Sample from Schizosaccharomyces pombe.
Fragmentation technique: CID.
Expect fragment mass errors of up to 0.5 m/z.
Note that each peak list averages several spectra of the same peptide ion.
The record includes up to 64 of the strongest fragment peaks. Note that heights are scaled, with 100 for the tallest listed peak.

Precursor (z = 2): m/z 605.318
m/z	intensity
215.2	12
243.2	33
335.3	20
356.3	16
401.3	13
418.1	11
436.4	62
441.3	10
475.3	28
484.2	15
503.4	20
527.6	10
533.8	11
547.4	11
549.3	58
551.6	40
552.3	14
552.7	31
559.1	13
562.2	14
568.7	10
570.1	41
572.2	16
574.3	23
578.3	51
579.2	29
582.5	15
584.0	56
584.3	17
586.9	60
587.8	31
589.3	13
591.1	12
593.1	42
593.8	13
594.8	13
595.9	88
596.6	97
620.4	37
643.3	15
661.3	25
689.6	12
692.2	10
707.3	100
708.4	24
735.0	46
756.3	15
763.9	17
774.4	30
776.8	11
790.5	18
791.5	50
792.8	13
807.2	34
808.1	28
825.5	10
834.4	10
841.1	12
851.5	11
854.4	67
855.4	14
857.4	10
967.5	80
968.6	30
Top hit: IELFSALTC(+57.02)R
Assignment confidence: confident
Next best: -
Theoretical neutral mass: 1208.6223 Da; Explained intensity: 42%; Source protein: DNA polymerase alpha subunit B (spb70, O74946); Position in protein: 176-185; Taxon: Schizosaccharomyces pombe; Order taken from the database: I1-E2, C9-R10
What each peak is: 215.2 = a2, 243.2 = b2, 335.3 = y2, 356.3 = b3, 436.4 = y3, 503.4 = b4, 549.3 = y4, 596.6 = p-H2O++, 620.4 = y5, 643.3 = b6-H2O, 661.3 = b6, 707.3 = y6, 708.4 = y6 13C, 774.4 = b7, 854.4 = y7, 855.4 = y7 13C, 857.4 = b8-H2O, 967.5 = y8, 968.6 = y8 13C